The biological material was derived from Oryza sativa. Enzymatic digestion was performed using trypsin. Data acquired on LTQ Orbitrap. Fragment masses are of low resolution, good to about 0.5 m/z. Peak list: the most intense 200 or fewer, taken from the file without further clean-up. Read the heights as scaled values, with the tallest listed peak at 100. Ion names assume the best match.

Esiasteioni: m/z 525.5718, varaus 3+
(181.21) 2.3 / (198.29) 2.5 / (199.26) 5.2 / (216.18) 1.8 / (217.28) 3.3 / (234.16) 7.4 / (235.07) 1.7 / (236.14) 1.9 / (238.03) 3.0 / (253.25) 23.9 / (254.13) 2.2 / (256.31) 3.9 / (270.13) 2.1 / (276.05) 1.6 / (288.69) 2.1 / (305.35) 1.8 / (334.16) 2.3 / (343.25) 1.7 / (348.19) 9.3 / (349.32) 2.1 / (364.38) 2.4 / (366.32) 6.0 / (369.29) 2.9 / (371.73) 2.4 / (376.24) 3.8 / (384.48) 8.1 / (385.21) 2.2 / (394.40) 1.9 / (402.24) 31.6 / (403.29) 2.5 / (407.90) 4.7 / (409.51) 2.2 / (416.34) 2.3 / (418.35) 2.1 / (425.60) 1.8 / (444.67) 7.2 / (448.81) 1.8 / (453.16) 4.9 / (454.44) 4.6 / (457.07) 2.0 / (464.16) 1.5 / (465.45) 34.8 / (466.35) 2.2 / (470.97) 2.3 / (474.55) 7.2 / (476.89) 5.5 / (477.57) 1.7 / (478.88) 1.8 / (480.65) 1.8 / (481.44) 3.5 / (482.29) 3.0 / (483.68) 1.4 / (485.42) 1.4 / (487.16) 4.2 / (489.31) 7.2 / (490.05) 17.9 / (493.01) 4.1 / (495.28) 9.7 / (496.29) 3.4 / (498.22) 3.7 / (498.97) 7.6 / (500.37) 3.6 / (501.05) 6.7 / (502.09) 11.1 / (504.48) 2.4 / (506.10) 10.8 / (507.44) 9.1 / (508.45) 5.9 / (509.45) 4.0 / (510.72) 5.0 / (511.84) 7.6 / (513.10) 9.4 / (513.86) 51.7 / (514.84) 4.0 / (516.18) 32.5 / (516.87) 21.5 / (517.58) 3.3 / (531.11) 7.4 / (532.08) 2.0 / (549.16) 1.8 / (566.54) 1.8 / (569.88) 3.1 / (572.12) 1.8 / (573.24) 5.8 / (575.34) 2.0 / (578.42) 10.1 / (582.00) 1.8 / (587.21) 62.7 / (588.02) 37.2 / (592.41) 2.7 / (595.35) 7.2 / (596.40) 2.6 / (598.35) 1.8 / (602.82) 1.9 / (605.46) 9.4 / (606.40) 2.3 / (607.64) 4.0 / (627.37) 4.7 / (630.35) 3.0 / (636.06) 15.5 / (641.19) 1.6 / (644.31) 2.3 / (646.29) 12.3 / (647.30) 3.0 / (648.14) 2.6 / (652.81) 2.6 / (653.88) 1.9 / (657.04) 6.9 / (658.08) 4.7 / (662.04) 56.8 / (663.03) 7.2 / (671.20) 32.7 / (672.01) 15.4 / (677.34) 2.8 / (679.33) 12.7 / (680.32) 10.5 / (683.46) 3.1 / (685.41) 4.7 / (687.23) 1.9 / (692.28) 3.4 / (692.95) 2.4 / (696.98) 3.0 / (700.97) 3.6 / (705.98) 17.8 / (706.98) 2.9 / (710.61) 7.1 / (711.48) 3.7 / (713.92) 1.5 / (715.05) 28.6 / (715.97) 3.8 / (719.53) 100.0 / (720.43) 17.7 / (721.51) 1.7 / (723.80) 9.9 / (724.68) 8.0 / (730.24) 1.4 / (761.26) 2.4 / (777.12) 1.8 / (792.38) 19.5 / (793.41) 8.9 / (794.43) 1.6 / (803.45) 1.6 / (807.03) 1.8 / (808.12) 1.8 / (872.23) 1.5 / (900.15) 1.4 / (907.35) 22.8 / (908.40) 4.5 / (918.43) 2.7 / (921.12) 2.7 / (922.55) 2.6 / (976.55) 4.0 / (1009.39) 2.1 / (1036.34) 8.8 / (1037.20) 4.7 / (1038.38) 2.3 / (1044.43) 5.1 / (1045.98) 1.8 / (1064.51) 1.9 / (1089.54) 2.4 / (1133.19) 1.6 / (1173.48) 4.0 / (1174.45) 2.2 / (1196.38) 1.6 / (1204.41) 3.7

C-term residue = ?
That is lysine (K).

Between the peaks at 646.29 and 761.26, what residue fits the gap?
Gap 114.97: aspartate (D), residue mass 115.03.

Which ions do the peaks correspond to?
{"234.16": "y2", "402.24": "y4", "646.29": "y6", "761.26": "y7", "605.46": "y10^2+", "662.04": "y11^2+", "719.53": "y12^2+", "253.25": "b2", "366.32": "b3", "685.41": "b5", "465.45": "b7^2+", "1044.43": "b8", "1173.48": "b9", "587.21": "b9^2+", "636.06": "b10^2+", "671.20": "b11^2+", "715.05": "b12^2+", "348.19": "b3-18", "513.86": "b8-18^2+", "578.42": "b9-18^2+", "705.98": "b12-18^2+", "403.29": "y4 M+1", "647.30": "y6 M+1", "1174.45": "b9 M+1"}

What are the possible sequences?
HDLYREDDEPASK
Match confidence: high, 99%

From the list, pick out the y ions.
y2, y4, y6, y7, y10, y11 and y12.

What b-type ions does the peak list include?
b2, b3, b5, b7, b8, b9, b10, b11 and b12.

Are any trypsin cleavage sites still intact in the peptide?
1, located after R5.

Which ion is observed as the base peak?
The peak at m/z 719.53 belongs to y12^2+, i.e. the last 12 residues (DLYREDDEPASK), charge 2+.